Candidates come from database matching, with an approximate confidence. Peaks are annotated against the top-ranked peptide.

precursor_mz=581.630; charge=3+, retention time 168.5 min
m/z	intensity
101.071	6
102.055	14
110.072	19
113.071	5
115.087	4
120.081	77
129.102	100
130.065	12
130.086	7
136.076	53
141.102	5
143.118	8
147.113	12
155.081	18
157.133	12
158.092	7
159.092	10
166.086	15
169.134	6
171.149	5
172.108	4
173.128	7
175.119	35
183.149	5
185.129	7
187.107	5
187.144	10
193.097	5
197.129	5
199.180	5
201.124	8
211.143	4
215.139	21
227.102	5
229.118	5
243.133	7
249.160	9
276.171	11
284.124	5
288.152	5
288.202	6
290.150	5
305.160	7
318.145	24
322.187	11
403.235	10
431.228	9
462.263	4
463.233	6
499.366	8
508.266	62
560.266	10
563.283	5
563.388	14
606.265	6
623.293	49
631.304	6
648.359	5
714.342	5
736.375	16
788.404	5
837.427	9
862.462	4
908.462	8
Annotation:
120.081 → Imm-F
508.266 → y3+
136.076 → Imm-Y
623.293 → y4+
175.119 → y1+
318.145 → internal-PGY
215.139 → internal-TL
155.081 → internal-PG
736.375 → y5+
102.055 → Imm-E
322.187 → y2+
276.171 → b2+
159.092 → Imm-W
187.144 → internal-TL-CO
431.228 → internal-PGYL
837.427 → y6+
201.124 → internal-LN[+0.9840]-CO
908.462 → y7+
158.092 → y1-NH3+
243.133 → internal-LE
305.160 → y2-NH3+
606.265 → y4-NH3+
631.304 → internal-PGYLEA
197.129 → internal-TL-H2O
288.152 → b5-H2O++
229.118 → internal-LN[+0.9840]
Possible peptides:
1. FKPGYLEATLN[+0.9840]WFR | probable
Modifications: deamidation on N11
Chemical formula: C85H119N19O21
From protein: Inorganic pyrophosphatase 2, mitochondrial (PPA2, Q9H2U2)
Protein positions: 226-239

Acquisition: The specimen is from Homo sapiens. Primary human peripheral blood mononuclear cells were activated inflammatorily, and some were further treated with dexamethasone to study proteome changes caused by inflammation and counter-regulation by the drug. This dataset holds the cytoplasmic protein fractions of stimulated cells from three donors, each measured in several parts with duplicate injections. The peptides result from digestion with trypsin. Note that fragmentation was by HCD.